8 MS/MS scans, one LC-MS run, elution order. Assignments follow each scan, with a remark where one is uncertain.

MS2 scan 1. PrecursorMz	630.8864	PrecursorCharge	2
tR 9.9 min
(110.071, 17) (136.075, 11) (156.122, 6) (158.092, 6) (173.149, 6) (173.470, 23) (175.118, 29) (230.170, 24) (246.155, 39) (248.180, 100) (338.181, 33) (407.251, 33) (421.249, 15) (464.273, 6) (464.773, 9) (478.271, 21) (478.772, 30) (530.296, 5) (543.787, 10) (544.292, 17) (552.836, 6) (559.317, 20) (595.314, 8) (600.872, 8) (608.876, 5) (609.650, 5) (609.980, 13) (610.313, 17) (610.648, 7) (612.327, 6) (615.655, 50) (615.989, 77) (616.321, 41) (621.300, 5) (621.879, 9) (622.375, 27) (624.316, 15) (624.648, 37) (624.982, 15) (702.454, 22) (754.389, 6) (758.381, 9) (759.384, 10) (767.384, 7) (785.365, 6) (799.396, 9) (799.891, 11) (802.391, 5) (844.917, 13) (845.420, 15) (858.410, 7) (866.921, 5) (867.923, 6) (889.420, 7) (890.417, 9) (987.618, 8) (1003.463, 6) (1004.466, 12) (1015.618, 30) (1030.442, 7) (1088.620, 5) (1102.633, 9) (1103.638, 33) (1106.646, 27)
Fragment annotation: no assignments
Suggested sequence: no peptide assigned

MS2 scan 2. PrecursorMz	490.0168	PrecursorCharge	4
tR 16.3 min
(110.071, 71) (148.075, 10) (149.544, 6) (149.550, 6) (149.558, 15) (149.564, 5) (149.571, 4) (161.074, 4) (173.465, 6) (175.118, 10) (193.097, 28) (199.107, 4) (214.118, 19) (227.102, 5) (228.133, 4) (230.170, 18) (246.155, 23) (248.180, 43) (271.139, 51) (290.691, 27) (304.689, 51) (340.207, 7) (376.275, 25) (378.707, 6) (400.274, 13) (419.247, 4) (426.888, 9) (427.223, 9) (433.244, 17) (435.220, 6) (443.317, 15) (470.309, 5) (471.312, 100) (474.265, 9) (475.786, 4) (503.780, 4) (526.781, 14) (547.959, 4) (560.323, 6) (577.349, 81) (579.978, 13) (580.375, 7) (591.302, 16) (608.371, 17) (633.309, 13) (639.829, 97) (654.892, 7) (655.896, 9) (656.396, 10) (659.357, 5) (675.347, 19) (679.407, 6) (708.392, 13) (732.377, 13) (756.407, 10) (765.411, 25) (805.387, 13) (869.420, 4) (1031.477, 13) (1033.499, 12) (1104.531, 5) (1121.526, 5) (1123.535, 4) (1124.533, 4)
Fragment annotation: no assignments
Suggested sequence: no peptide assigned

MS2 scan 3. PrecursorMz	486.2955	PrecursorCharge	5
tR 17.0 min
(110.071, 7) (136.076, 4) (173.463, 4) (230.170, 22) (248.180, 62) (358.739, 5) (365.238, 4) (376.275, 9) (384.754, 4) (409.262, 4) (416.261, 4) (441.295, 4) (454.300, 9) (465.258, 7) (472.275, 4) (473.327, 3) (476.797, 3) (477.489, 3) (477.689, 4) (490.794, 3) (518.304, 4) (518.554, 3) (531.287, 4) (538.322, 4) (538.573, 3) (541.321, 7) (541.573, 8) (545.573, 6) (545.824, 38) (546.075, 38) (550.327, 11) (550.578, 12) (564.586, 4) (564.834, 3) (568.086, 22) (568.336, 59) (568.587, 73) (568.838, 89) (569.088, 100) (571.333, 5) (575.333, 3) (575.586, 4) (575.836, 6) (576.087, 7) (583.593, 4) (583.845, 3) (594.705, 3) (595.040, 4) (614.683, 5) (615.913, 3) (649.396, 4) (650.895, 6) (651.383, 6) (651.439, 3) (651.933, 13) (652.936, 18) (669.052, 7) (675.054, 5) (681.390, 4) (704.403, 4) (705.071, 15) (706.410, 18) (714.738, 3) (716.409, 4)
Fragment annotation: no assignments
Suggested sequence: no confident match

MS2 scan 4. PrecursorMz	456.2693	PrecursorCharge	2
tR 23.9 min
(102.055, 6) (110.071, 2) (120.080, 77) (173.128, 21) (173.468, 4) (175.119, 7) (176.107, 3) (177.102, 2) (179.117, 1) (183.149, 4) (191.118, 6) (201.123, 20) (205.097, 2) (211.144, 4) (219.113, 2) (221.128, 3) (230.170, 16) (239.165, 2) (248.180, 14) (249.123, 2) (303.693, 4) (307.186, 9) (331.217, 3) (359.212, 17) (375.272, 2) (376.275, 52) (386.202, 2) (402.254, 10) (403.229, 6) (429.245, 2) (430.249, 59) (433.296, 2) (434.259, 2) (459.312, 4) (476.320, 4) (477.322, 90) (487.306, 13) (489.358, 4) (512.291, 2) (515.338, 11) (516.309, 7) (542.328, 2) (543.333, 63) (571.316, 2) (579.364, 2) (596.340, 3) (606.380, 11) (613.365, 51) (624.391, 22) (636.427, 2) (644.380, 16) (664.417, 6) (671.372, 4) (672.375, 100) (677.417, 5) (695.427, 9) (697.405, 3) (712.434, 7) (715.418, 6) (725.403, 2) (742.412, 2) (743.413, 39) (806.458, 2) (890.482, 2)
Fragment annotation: no assignments
Suggested sequence: unknown
A peptide near this m/z would explain some peaks: (tmt)-EALEAFTK(tmt), charge 3, m/z 456.27; its peaks: y_1 376.28, b_2 430.25, y_2 477.32, b_3 543.33, y_3 624.39, b_4 672.38, y_4 695.43, b_5 743.41, b_6 890.48

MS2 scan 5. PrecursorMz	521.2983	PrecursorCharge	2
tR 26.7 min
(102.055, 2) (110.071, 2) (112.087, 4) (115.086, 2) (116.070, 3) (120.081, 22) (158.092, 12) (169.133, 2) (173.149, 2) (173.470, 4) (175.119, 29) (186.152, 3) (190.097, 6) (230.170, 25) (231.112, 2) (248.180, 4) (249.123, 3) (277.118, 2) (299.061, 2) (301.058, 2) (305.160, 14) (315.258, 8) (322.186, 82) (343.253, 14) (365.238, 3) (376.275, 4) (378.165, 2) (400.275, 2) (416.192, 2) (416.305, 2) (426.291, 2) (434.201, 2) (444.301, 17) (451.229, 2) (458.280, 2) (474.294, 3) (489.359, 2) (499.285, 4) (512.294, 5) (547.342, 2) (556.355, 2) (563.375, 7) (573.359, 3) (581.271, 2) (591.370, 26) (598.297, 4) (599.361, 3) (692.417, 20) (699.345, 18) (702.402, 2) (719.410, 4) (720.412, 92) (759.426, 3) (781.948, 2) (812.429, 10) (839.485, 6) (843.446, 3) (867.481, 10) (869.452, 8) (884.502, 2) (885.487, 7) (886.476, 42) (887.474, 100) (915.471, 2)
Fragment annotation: no assignments
Suggested sequence: none found

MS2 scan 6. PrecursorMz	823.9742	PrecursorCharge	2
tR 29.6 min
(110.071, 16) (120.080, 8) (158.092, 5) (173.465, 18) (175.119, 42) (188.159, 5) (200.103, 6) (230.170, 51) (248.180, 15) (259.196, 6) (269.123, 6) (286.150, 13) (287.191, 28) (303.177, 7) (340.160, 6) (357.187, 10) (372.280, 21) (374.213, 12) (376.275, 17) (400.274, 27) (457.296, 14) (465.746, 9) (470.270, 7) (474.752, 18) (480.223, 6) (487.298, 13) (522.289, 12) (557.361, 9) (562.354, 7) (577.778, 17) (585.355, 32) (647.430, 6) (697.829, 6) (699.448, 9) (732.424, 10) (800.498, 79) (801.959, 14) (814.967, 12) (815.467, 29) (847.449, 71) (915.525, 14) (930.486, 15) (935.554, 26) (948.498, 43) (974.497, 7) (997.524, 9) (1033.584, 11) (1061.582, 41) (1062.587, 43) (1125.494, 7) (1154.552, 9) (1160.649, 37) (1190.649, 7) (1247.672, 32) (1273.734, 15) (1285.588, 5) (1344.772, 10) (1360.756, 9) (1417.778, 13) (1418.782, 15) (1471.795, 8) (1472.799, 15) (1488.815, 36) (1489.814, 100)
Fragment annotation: no assignments
Suggested sequence: no confident match

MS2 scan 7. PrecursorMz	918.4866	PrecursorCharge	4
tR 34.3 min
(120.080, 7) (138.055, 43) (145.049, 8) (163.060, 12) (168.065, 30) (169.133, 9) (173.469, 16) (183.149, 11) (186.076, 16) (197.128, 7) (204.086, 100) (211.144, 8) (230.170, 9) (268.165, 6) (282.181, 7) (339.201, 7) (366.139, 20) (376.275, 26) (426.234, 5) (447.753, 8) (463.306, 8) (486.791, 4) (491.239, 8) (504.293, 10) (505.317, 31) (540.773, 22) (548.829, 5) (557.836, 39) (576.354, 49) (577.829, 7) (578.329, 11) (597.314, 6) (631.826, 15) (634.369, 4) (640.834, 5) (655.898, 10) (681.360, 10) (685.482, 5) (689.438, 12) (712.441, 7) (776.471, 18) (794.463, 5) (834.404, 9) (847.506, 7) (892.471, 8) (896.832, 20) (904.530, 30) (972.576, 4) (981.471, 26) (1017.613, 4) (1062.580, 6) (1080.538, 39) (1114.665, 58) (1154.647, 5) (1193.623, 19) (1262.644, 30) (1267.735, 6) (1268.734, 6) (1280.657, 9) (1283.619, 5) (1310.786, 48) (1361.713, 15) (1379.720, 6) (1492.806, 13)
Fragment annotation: no assignments
Suggested sequence: no peptide assigned

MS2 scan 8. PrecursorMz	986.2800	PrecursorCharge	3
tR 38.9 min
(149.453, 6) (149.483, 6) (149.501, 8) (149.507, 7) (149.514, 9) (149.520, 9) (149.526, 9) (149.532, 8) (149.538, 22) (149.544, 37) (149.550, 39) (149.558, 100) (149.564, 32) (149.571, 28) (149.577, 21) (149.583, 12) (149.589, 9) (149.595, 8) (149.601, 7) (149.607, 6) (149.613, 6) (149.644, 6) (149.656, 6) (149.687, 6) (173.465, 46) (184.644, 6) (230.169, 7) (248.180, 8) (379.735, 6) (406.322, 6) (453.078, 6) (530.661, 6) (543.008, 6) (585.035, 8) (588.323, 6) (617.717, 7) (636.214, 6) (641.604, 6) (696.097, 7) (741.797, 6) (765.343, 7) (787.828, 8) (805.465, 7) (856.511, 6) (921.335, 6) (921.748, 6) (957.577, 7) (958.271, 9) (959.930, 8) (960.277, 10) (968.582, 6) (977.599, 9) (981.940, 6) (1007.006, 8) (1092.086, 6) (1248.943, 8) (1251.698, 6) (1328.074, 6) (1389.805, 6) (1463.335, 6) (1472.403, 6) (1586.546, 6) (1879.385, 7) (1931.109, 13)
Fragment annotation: no assignments
Suggested sequence: unidentified

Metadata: In terms of species, the sample is from Thermochaetoides thermophila. Sample details: strain: CGMCC 3.17990; material: mycelium; medium: CCM medium; time: 3 days growth; temperature: 30, 50 and 55 °C mixed in one TMT set; fraction: 18. The digestion used trypsin. Fragmentation by HCD; spectra measured on Q Exactive Plus.